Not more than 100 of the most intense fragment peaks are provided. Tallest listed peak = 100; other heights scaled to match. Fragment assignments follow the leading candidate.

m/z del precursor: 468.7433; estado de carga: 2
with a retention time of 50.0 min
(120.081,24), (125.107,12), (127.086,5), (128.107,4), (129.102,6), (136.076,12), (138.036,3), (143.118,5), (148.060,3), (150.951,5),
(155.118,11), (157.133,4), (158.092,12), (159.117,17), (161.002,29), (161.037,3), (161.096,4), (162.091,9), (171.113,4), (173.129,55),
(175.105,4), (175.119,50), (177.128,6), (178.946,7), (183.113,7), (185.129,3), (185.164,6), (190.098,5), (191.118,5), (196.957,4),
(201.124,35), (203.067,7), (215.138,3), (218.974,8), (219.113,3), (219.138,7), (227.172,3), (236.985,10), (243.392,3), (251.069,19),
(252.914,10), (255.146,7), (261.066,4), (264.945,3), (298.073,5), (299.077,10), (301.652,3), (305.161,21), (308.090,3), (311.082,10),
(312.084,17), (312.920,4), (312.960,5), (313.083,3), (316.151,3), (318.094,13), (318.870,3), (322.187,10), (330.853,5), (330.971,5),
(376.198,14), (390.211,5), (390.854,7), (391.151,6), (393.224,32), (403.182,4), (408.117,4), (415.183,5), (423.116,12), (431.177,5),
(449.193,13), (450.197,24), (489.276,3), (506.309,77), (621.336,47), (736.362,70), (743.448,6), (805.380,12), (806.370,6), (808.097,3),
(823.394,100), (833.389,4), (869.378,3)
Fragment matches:
m/z 120.081: immonium F
m/z 157.133: int IA-CO
m/z 158.092: y1-NH3
m/z 173.129: a2
m/z 175.119: y1
m/z 183.113: b2-H2O
m/z 185.129: int IA
m/z 191.118: int AF-CO
m/z 201.124: b2
m/z 203.067: int SD
m/z 219.113: int AF
m/z 305.161: y2-NH3
m/z 316.151: b3
m/z 318.094: int SDD
m/z 322.187: y2
m/z 376.198: y3-NH3
m/z 393.224: y3
m/z 403.182: a4
m/z 415.183: int DDIA
m/z 431.177: b4
m/z 506.309: y4
m/z 621.336: y5
m/z 736.362: y6
m/z 805.380: y7-H2O
m/z 806.370: y7-NH3
m/z 823.394: y7
Sequence: LSDDIAFR
Confidence: 0.99
Chemical formula: C41H65N11O14
Monoisotopic mass: 935.4712 Da
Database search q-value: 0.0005
Measured neutral mass: 935.472 Da

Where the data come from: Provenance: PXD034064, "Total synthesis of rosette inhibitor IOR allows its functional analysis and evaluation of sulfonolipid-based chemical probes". The peptides result from digestion with trypsin.